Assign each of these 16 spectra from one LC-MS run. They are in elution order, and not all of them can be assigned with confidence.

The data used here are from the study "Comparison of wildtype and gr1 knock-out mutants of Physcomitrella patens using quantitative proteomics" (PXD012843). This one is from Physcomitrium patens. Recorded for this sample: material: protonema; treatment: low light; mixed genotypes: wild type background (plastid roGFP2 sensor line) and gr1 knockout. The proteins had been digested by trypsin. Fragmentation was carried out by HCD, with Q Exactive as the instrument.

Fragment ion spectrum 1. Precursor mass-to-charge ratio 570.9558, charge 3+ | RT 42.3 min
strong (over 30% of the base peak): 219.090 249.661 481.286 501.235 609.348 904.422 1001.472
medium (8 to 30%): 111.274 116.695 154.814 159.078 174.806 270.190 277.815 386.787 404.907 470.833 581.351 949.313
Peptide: RLPNQTPGAEEQQSR
Estimated confidence: 90%
Alternatives: none
Elemental formula: C69H115N25O26; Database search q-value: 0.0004; Protein match: Uncharacterized protein (LOC112278411, A9S7P3)
Peak identities: 904.42 y8+; 1001.47 y9+; 501.24 y9++; 270.19 b2+; 481.29 b4+; 609.35 b5+; 581.35 a5+

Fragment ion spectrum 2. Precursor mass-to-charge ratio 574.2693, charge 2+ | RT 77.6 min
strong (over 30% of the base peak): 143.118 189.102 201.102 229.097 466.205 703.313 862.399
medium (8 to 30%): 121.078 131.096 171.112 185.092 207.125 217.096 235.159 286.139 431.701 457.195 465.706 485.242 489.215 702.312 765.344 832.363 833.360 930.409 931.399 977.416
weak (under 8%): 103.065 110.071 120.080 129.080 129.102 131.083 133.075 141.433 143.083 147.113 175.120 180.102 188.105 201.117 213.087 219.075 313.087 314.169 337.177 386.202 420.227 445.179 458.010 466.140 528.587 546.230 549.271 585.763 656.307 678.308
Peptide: GIDPSEEC(cam)LK
Estimated confidence: 99%
Alternatives: none
Elemental formula: C47H78N12O19S; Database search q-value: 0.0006; Protein match: proline--tRNA ligase (LOC112279202, A0A2K1L033)
Peak identities: 147.11 y1+; 420.23 y3+; 549.27 y4+; 678.31 y5+; 765.34 y6+; 862.40 y7+; 431.70 y7++; 977.42 y8+; 489.22 y8++; 171.11 b2+; 286.14 b3+; 129.10 y1-H2O+; 143.12 a2+

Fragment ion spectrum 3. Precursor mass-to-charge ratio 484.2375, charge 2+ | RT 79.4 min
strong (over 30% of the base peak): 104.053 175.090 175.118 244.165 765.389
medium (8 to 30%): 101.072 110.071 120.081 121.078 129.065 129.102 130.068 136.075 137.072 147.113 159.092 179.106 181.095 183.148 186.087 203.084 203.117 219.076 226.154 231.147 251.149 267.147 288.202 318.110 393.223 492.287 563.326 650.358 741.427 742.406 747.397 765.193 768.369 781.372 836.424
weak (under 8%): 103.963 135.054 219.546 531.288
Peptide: MADSAVFAR
Estimated confidence: 99%
Alternatives: none
Elemental formula: C41H66N12O13S; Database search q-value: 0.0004; Protein match: Thioredoxin domain-containing protein (LOC112290498, A0A2K1JMR9)
Peak identities: 175.12 y1+; 393.22 y3+; 492.29 y4+; 563.33 y5+; 650.36 y6+; 765.39 y7+; 836.42 y8+; 203.08 b2+; 318.11 b3+; 175.09 a2+; 104.05 imm(M); 120.08 imm(F)

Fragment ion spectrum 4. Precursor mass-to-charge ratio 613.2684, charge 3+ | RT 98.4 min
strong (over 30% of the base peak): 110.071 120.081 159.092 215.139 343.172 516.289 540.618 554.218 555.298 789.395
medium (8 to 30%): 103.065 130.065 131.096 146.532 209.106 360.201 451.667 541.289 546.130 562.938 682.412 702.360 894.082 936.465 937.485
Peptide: HETADM(ox)NSFSWGVANR
Estimated confidence: 90%
Alternatives: none
Elemental formula: C77H112N24O27S; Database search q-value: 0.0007; Protein match: Glutamine synthetase (LOC112274268, A9TWC2)
Peak identities: 360.20 y3+; 516.29 y5+; 702.36 y6+; 789.40 y7+; 936.47 y8+; 554.22 b5+; 451.67 b8++; 343.17 y3-NH3+; 110.07 imm(H); 120.08 imm(F); 159.09 imm(W)

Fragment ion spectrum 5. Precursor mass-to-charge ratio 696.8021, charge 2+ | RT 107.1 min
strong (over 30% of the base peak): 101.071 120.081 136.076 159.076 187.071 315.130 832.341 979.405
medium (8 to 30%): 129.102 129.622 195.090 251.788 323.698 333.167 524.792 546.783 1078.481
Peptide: GEQVFYDYEDK
Estimated confidence: 90%
Alternatives: none
Elemental formula: C63H85N13O23; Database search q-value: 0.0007; Protein match: Serine hydroxymethyltransferase (LOC112289599, A0A2K1L9Z2)
Peak identities: 832.34 y6+; 979.41 y7+; 1078.48 y8+; 187.07 b2+; 315.13 b3+; 129.10 y1-H2O+; 159.08 a2+; 101.07 imm(Q); 120.08 imm(F); 136.08 imm(Y)

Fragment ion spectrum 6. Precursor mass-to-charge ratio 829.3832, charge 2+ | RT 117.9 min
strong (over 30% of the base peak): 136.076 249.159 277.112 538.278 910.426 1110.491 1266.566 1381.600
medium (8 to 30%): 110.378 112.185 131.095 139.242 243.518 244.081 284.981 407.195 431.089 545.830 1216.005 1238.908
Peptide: IYDGVAEDQEDYIK
Estimated confidence: 90%
Alternatives: none
Elemental formula: C73H108N16O28; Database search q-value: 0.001; Protein match: Lycopene epsilon-cyclase (LOC112284858, A0A2K1KBT3)
Peak identities: 538.28 y4+; 910.43 y7+; 1110.49 y9+; 1266.57 y11+; 1381.60 y12+; 249.16 a2+; 136.08 imm(Y)

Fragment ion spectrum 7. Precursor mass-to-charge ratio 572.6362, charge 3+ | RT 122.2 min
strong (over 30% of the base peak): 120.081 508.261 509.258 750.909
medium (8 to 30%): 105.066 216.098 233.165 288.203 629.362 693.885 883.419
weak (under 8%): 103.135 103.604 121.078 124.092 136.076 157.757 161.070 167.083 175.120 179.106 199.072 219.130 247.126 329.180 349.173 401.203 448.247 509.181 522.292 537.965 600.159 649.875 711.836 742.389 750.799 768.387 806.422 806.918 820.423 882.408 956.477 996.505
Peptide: SQNEITIRDELELR
Estimated confidence: 90%
Alternatives: none
Elemental formula: C71H122N22O27; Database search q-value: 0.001
Peak identities: 175.12 y1+; 288.20 y2+; 522.29 y8++; 629.36 y10++; 693.89 y11++; 750.91 y12++; 216.10 b2+; 742.39 y12-NH3++; 806.42 y13-NH3++; 199.07 b2-NH3+; 768.39 b7-H2O+; 806.92 y13-NH3++ M+1

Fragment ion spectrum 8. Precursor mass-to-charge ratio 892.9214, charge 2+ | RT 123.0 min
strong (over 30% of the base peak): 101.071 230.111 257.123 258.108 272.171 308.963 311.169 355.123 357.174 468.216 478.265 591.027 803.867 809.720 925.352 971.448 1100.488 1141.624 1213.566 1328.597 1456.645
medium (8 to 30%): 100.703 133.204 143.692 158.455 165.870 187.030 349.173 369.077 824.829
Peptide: VTQQDLEDTYNPSFK
Estimated confidence: 90%
Alternatives: none
Elemental formula: C78H117N19O29; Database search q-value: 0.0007; Protein match: Fibronectin type III-like domain-containing protein (LOC112276721, A0A2K1IG41)
Peak identities: 478.27 y4+; 971.45 y8+; 1100.49 y9+; 1213.57 y10+; 1328.60 y11+; 1456.65 y12+; 311.17 b3-H2O+; 357.17 internal QDL; 101.07 imm(Q)

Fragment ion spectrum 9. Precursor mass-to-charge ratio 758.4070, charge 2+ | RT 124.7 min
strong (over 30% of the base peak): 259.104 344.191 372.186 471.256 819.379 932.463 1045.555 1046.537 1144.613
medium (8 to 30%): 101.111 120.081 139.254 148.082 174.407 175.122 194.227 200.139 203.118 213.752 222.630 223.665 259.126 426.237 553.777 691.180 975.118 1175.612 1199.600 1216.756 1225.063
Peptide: GSNIVIIDSNGDIAK
Estimated confidence: 90%
Alternatives: none
Elemental formula: C64H110N18O24; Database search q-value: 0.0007; Protein match: Rhodanese domain-containing protein (LOC112279044, A0A2K1L285)
Peak identities: 819.38 y8+; 932.46 y9+; 1045.56 y10+; 1144.61 y11+; 259.10 b3+; 372.19 b4+; 471.26 b5+; 200.14 y2-H2O+; 344.19 a4+

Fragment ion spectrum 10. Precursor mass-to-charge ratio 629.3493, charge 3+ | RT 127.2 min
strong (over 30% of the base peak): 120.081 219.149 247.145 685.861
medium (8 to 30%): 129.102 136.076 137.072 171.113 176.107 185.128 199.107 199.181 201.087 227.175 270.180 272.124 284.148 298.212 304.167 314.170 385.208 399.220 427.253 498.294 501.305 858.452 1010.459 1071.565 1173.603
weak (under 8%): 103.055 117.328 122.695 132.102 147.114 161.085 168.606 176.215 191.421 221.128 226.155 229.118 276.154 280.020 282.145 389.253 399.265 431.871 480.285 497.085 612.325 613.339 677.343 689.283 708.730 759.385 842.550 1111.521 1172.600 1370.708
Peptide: VFVGLPTTGGVVEEPKKE
Estimated confidence: 90%
Alternatives: none
Elemental formula: C86H140N20O27; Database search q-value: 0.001; Protein match: Uncharacterized protein (LOC112288675, A9SAR7)
Peak identities: 276.15 y2+; 501.31 y4+; 759.39 y6+; 858.45 y7+; 1071.57 y10+; 1172.60 y11+; 1370.71 y13+; 685.86 y13++; 247.15 b2+; 612.33 y5-H2O+; 677.34 y13-NH3++; 219.15 a2+; 171.11 internal GL; 199.11 internal PT; 226.16 internal PK; 229.12 internal VE; 270.18 internal VGL; 304.17 internal FVG; 385.21 internal GVVE; 120.08 imm(F)

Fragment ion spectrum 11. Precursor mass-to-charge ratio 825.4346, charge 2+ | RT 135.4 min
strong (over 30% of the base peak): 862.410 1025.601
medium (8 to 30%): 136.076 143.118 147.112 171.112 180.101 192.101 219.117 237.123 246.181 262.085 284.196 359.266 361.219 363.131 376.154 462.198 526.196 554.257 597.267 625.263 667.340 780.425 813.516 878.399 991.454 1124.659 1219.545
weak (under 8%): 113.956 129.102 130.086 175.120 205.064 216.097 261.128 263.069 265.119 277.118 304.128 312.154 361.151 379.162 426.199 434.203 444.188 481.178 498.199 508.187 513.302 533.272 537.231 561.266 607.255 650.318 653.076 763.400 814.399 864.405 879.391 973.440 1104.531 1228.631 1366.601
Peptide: YTGGM(ox)VPDVNQIIVK
Estimated confidence: 65%
Alternatives: YTGGM(ox)VPDVNQLIVK - 35%
Mass alone cannot separate the I and L versions.
Peak identities, assuming the first: 147.11 y1+; 246.18 y2+; 359.27 y3+; 813.52 y7+; 1025.60 y9+; 513.30 y9++; 1124.66 y10+; 265.12 b2+; 379.16 b4+; 526.20 b5+; 625.26 b6+; 129.10 y1-H2O+; 130.09 y1-NH3+; 304.13 b3-H2O+; 361.15 b4-H2O+; 462.20 b5-CH4SO+; 508.19 b5-H2O+; 561.27 b6-CH4SO+; 607.26 b6-H2O+; 237.12 a2+; 498.20 a5+; 597.27 a6+; 216.10 internal TGG; 262.09 internal GGM(ox); 312.15 internal VPD; 363.13 internal TGGM(ox); 426.20 internal PDVN; 554.26 internal PDVNQ; 667.34 internal PDVNQI; 136.08 imm(Y)

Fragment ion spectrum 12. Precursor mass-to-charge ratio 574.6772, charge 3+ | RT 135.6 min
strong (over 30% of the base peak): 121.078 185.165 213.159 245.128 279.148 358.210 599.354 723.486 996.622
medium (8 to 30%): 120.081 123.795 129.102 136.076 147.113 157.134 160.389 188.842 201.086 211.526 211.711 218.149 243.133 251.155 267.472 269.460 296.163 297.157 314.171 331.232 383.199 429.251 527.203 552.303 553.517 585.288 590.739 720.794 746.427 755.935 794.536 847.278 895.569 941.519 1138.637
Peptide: VLEAIAETTAPLRPLK
Estimated confidence: 90%
Alternatives: none
Elemental formula: C78H136N20O23; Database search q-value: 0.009; Protein match: RRM domain-containing protein (LOC112287837, A0A7I4A2A4)
Peak identities: 147.11 y1+; 723.49 y6+; 794.54 y7+; 895.57 y8+; 996.62 y9+; 213.16 b2+; 129.10 y1-H2O+; 746.43 y14-H2O++; 185.17 a2+; 296.16 internal LEA-H2O; 314.17 internal LEA

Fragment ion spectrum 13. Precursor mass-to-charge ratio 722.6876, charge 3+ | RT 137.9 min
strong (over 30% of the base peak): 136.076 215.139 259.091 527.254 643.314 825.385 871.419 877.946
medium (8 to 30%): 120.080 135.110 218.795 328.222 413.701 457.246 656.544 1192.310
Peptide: HPGADALYVEEIDIGEANPR
Estimated confidence: 90%
Alternatives: none
Elemental formula: C94H144N26O33; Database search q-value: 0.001; Protein match: tRNA-binding domain-containing protein (LOC112292310, A9SCW0)
Peak identities: 457.25 y4+; 643.31 y6+; 871.42 y8+; 825.39 b8+; 527.25 b10++; 259.09 internal EE; 136.08 imm(Y)

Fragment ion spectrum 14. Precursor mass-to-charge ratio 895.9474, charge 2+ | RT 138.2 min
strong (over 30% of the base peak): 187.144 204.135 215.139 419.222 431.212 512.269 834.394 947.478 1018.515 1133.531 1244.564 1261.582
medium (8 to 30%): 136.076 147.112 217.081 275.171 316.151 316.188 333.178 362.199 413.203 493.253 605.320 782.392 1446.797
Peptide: TLTDVQDAINDSVGSAGK
Estimated confidence: 99%
Alternatives: none
Elemental formula: C73H123N21O31; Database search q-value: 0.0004; Protein match: Rhodanese domain-containing protein (LOC112282921, A0A7I4DPW0)
Peak identities: 147.11 y1+; 204.14 y2+; 275.17 y3+; 362.20 y4+; 419.22 y5+; 605.32 y7+; 834.39 y9+; 947.48 y10+; 1018.52 y11+; 1133.53 y12+; 1261.58 y13+; 215.14 b2+; 316.19 b3+; 431.21 b4+; 1244.56 y13-NH3+; 413.20 b4-H2O+; 512.27 b5-H2O+; 187.14 a2+; 217.08 internal TD; 316.15 internal TDV

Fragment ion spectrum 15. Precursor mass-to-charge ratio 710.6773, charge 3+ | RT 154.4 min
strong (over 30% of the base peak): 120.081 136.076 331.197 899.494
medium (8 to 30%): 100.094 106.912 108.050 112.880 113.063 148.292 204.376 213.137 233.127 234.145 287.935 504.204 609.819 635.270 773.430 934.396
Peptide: QSTGFNPYSGNGFSLEIPSK
Estimated confidence: 60%
Alternatives: none
Peak identities: 234.15 y2+; 331.20 y3+; 773.43 y7+; 635.27 b6+; 504.20 b5-NH3+; 120.08 imm(F); 136.08 imm(Y)

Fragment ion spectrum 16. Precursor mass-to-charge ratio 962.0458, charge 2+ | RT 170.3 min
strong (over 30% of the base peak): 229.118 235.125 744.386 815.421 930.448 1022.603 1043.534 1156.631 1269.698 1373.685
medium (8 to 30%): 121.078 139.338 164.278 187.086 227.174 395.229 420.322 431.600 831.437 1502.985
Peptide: LLEQGLLLLDAPVSGGAEK
Estimated confidence: 90%
Alternatives: none
Elemental formula: C86H147N21O28; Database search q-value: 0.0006; Protein match: L-threonate dehydrogenase (LOC112275917, A0A2K1IJ05)
Peak identities: 744.39 y8+; 815.42 y9+; 930.45 y10+; 1043.53 y11+; 1269.70 y13+; 227.17 b2+; 229.12 internal LD